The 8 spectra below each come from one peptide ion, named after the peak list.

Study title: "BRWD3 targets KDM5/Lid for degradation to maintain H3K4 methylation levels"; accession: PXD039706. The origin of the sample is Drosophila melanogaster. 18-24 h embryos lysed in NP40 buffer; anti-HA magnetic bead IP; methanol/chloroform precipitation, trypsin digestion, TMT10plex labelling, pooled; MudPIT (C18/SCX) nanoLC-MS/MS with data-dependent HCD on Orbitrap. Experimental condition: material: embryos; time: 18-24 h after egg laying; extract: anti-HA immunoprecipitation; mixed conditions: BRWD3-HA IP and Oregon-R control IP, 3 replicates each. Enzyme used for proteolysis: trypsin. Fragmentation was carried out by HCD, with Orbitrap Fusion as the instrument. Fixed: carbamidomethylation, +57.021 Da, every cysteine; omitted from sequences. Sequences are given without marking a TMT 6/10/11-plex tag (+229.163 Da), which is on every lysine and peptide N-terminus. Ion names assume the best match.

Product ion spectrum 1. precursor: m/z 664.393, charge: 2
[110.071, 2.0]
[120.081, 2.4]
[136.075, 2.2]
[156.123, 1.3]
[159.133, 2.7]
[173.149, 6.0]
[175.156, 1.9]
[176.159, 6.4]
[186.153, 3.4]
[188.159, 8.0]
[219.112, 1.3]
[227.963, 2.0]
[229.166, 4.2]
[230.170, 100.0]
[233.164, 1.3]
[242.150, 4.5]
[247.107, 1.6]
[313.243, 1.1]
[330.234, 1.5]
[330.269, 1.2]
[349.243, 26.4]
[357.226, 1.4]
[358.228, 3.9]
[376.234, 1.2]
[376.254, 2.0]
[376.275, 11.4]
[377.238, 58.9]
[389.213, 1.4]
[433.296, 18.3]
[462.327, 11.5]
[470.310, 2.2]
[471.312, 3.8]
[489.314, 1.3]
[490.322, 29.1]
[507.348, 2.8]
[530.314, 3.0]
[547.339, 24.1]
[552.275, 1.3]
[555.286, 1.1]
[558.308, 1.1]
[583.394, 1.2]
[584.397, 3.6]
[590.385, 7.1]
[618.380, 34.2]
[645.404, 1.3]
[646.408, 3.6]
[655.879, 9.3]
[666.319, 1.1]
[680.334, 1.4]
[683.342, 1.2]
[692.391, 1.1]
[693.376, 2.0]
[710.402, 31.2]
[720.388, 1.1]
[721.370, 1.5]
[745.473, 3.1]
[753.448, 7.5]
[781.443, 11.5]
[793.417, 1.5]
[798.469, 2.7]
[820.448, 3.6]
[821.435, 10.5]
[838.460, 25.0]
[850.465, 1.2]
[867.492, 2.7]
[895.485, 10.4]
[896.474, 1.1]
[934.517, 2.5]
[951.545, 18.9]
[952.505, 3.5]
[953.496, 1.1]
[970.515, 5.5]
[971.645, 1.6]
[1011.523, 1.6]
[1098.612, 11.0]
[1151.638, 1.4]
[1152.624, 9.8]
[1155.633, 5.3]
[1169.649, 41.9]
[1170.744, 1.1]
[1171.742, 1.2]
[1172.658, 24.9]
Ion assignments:
230.170  intact tag
377.238  b1
618.380  b3
710.402  y4
490.322  b2
349.243  a1
838.460  y5
547.339  y3
951.545  y6
433.296  y2
462.327  a2
781.443  b4
376.275  y1
821.435  y5-NH3
895.485  b5
655.879  prec-NH3²⁺
753.448  a4
590.385  a3
242.150  int IQ
952.505  b6
530.314  y3-NH3
867.492  a5
934.517  y6-NH3
120.081  immonium F
136.075  immonium Y
693.376  y4-NH3
692.391  y4-H2O
Match: FIQYNGK (confident, 99%)

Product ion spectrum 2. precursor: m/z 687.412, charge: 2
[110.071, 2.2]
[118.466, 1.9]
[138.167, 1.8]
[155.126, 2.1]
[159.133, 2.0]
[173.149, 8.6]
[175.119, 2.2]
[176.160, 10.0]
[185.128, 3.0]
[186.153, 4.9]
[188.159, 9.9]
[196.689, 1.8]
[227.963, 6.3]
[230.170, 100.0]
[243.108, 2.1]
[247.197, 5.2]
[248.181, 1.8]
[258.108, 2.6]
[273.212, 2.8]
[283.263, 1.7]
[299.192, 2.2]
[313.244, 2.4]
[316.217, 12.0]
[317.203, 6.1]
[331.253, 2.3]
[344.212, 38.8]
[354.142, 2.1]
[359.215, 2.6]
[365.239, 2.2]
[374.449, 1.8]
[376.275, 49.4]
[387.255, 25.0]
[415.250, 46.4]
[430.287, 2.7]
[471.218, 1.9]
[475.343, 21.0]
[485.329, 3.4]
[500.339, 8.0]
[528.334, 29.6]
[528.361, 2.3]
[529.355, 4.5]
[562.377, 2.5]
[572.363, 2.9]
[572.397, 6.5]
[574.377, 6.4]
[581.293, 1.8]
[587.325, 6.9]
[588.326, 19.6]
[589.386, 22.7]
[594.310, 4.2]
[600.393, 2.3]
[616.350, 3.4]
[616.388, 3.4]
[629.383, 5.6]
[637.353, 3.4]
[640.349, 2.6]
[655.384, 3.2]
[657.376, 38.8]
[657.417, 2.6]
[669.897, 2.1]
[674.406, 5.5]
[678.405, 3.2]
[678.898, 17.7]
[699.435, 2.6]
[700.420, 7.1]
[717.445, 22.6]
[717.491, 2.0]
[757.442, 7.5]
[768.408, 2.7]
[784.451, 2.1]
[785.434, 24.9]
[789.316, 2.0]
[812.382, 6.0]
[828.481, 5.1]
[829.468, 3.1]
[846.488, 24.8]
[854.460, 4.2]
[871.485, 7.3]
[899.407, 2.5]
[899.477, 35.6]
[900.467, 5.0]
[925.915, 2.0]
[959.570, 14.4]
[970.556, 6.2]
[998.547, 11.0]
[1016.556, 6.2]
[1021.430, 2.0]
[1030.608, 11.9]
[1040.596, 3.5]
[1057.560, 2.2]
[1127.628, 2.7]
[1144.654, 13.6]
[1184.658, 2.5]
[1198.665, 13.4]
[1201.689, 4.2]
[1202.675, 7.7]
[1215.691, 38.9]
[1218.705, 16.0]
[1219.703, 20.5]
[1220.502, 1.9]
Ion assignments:
230.170  intact tag
376.275  y1
415.250  b2
657.376  b4
344.212  b1
899.477  b6
528.334  b3
387.255  a2
785.434  b5
846.488  y5
589.386  y3
717.445  y4
475.343  y2
678.898  prec-NH3²⁺
959.570  y6
316.217  a1
1030.608  y7
998.547  b7
500.339  a3
757.442  a5
871.485  a6
700.420  y4-NH3
970.556  a7
629.383  a4
828.481  y5-H2O
678.405  prec-H2O²⁺
829.468  y5-NH3
185.128  int AL
572.363  y3-NH3
768.408  b5-NH3
640.349  b4-NH3
258.108  int EQ
699.435  y4-H2O
243.108  int QN
471.218  int EQNV
Match: NALEQNVK (confident, 99%)

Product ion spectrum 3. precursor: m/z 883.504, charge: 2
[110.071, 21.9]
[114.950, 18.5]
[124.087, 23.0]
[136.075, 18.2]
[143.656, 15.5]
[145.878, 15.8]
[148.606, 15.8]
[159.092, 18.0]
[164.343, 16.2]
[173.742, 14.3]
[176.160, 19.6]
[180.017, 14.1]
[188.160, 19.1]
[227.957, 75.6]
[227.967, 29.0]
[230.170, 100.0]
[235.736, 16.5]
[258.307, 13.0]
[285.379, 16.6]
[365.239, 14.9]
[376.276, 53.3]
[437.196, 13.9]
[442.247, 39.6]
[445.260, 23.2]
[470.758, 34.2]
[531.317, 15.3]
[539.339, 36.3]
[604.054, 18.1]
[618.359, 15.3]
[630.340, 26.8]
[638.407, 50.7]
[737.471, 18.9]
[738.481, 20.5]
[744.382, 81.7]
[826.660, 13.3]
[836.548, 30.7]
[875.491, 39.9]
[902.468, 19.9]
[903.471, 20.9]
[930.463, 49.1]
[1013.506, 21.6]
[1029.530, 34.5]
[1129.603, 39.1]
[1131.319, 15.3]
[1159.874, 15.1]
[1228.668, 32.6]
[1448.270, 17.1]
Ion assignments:
230.170  intact tag
744.382  b5
376.276  y1
638.407  y3
930.463  b6
539.339  y2
1029.530  b7
836.548  y5
630.340  b4
445.260  b2
903.471  a6 13C
902.468  a6
737.471  y4
136.075  immonium Y
159.092  immonium W
Match: SQNANWVVVYK (confident, 99%)

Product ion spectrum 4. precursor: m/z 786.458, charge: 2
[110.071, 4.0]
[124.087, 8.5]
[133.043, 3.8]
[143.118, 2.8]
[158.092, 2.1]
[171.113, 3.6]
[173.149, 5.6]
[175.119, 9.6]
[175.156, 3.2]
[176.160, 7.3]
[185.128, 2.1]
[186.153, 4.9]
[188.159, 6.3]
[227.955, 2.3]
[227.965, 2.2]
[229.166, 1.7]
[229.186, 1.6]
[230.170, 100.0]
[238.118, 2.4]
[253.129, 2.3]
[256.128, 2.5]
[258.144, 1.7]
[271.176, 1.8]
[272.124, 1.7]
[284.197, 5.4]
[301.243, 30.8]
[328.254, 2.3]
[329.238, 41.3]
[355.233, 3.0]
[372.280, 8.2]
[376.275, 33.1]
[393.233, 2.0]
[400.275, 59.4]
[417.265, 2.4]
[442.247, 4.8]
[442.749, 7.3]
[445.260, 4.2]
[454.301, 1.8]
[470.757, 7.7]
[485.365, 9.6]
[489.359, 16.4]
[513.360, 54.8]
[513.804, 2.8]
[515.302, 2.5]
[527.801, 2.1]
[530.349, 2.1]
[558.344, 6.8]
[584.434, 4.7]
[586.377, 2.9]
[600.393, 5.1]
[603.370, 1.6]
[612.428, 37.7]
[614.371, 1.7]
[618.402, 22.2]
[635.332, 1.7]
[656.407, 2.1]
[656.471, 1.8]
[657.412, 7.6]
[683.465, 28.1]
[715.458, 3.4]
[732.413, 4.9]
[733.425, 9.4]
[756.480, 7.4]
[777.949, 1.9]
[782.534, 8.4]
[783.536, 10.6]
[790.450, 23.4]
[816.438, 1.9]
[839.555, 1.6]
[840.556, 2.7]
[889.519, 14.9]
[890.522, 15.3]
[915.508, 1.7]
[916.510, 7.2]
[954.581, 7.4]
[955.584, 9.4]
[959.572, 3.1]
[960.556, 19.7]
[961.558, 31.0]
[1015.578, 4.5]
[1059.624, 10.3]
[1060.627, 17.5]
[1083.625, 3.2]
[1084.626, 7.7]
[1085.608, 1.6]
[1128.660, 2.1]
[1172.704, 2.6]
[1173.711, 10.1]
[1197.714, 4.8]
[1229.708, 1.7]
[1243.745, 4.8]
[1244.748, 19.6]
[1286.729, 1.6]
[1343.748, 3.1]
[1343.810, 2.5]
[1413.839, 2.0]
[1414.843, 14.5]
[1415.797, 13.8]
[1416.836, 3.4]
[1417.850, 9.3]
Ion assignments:
230.170  intact tag
175.119  y1
657.412  b5
756.480  b6
916.510  b7
558.344  b4
445.260  b3
133.043  immonium C(cam)
417.265  a3
530.349  a4
158.092  y1-NH3
656.407  y6
816.438  y7
777.949  prec-NH3²⁺
271.176  y2-NH3
915.508  y8
Match: GGTLVVCPASLLR (fairly confident, 90%)

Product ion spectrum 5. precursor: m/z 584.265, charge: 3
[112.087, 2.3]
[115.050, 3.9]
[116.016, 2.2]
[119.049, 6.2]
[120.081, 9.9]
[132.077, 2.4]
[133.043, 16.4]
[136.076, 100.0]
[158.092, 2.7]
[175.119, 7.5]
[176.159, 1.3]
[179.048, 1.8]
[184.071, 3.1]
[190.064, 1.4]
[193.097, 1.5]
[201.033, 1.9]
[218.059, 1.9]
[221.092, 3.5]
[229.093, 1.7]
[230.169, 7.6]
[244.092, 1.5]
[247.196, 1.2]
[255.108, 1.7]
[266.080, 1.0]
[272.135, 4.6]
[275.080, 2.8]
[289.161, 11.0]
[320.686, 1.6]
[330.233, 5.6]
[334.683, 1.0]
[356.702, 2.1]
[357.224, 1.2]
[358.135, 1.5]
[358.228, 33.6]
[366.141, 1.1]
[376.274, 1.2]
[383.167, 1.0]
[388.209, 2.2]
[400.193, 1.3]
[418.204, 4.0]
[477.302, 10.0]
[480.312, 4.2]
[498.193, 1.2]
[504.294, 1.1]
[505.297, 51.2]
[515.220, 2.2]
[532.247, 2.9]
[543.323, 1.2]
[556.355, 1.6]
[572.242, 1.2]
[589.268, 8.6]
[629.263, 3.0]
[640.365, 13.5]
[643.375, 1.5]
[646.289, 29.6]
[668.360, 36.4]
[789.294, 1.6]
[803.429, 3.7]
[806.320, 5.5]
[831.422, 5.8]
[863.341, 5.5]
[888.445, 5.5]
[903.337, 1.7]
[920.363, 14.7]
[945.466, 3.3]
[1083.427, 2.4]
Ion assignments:
136.076  immonium Y
505.297  b2
668.360  b3
358.228  b1
646.289  y6
133.043  immonium C(cam)
920.363  y9
640.365  a3
289.161  y2
477.302  a2
120.081  immonium F
589.268  y5
230.169  intact tag
175.119  y1
831.422  b4
330.233  a1
806.320  y7
863.341  y8
888.445  b5
272.135  y2-NH3
418.204  y3
115.050  int GG
803.429  a4
221.092  int YG
945.466  b6
629.263  y6-NH3
532.247  y4
275.080  int GGC
158.092  y1-NH3
1083.427  y10
112.087  immonium R-NH3
515.220  y4-NH3
218.059  int GC
229.093  int GGN
903.337  y9-NH3
789.294  y7-NH3
358.135  int NEN
193.097  int YG-CO
244.092  int NE
190.064  int GC-CO
400.193  y3-H2O
572.242  y5-NH3
Match: QFYYGGCGGNENR (confident, 99%)

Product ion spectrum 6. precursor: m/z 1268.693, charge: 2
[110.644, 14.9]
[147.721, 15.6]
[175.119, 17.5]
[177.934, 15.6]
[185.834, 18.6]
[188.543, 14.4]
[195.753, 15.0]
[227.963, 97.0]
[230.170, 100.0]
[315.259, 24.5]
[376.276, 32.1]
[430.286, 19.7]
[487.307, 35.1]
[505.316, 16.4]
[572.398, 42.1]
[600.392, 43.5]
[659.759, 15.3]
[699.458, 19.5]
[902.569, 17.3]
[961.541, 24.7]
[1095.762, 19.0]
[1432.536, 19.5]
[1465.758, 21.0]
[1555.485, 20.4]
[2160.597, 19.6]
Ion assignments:
230.170  intact tag
600.392  b4
572.398  a4
487.307  b3
376.276  y1
315.259  a1
430.286  b2
699.458  b5
505.316  y2
Match: LSGIVCTIGPASSSVEMLEK (fairly confident, 90%)

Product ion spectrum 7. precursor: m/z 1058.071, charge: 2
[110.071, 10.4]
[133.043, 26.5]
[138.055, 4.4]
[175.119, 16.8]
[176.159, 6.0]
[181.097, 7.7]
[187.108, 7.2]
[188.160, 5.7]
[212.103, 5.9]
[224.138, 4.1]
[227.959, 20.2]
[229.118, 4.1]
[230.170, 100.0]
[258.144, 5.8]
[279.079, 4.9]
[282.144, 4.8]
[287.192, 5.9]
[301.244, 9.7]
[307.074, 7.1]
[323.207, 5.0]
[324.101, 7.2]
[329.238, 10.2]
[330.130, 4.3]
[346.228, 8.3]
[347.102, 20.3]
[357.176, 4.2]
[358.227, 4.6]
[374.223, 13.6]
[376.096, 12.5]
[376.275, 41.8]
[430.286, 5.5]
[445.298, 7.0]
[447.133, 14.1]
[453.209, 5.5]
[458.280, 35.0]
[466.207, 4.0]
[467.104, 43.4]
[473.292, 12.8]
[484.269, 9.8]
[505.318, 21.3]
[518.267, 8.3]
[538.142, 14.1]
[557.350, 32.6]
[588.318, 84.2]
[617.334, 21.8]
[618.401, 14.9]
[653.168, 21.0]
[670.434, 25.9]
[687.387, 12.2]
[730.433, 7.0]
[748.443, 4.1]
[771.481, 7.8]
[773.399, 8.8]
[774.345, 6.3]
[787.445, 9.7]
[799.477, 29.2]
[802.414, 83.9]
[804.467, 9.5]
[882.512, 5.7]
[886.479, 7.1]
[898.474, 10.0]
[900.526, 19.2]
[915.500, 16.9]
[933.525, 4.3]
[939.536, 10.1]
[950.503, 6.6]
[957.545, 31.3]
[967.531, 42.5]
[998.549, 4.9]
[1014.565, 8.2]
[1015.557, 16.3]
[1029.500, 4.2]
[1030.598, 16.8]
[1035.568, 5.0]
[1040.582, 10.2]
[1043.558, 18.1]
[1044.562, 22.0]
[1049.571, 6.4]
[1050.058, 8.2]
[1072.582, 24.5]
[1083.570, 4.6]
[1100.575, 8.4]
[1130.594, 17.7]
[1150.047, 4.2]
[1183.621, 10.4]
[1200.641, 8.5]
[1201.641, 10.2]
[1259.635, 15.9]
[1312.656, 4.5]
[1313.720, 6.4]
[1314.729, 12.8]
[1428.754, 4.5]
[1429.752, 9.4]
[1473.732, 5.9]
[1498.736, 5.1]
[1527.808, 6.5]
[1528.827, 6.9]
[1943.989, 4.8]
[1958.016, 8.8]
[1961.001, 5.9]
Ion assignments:
230.170  intact tag
588.318  b4
802.414  b6
376.275  y1
1072.582  y8
1044.562  b8 13C
505.318  y2
1043.558  b8
915.500  b7
1015.557  y7
618.401  y3
374.223  b2
473.292  b3
687.387  b5
1183.621  y9-NH3
1201.641  y9 13C
787.445  y5-NH3
804.467  y5
1200.641  y9
1100.575  b9
346.228  a2
445.298  a3
1527.808  y12
1313.720  y10
287.192  b1
1428.754  y11
330.130  int DVD
357.176  int DIQ
Match: GSVDVDIQGPNGEIEK (confident, 99%)

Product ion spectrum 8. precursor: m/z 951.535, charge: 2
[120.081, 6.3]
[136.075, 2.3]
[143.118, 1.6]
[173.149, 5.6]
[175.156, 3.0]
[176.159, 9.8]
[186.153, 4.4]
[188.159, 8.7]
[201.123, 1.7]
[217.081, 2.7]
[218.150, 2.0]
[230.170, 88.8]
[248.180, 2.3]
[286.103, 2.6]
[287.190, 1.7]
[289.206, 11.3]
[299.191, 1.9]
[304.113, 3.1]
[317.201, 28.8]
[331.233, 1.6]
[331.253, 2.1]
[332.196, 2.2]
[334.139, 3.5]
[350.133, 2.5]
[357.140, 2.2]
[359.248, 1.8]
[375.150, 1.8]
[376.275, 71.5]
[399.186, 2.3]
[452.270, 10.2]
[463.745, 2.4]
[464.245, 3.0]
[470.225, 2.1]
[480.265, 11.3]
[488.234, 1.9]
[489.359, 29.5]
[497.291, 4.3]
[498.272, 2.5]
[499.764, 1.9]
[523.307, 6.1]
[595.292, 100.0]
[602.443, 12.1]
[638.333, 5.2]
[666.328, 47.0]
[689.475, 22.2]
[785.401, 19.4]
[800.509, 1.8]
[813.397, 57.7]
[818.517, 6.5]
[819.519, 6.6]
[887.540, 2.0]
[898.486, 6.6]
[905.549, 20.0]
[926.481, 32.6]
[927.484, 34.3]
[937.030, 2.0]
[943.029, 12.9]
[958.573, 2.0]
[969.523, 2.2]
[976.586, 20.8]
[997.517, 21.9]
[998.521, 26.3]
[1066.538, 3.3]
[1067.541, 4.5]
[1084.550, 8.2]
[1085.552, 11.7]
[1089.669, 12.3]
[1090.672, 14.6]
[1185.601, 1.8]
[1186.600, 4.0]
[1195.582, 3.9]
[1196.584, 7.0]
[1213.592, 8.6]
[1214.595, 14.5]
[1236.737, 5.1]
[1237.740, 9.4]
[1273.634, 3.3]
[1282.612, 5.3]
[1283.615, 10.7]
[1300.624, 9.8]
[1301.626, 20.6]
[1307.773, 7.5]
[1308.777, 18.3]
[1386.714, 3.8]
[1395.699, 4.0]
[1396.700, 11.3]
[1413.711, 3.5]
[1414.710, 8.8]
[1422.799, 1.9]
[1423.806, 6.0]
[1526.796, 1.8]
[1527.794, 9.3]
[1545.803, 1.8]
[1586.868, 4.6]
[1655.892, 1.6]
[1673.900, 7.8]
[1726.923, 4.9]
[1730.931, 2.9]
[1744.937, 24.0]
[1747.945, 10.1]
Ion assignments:
595.292  b3
230.170  intact tag
376.275  y1
813.397  b5
666.328  b4
927.484  b6 13C
926.481  b6
489.359  y2
317.201  b1
998.521  b7 13C
689.475  y4
997.517  b7
976.586  y7
905.549  y6
785.401  a5
1090.672  y8 13C
1089.669  y8
602.443  y3
289.206  a1
480.265  b2
452.270  a2
1300.624  b10
1213.592  b9
1084.550  b8
1307.773  y10
819.519  y5 13C
898.486  a6
818.517  y5
120.081  immonium F
1282.612  b10-H2O
638.333  a4
1236.737  y9
1395.699  b11-H2O
1195.582  b9-H2O
334.139  int DAF
1413.711  b11
1066.538  b8-H2O
304.113  int SES
217.081  int SE
286.103  int SES-H2O
350.133  int YDA
136.075  immonium Y
332.196  int AFL
969.523  a7
887.540  y6-H2O
958.573  y7-H2O
1422.799  y11
359.248  y1-NH3
800.509  y5-H2O
1185.601  a9
1526.796  b12
375.150  int ASES
201.123  int SL
Match: SYDAFLASESLIK (confident, 99%)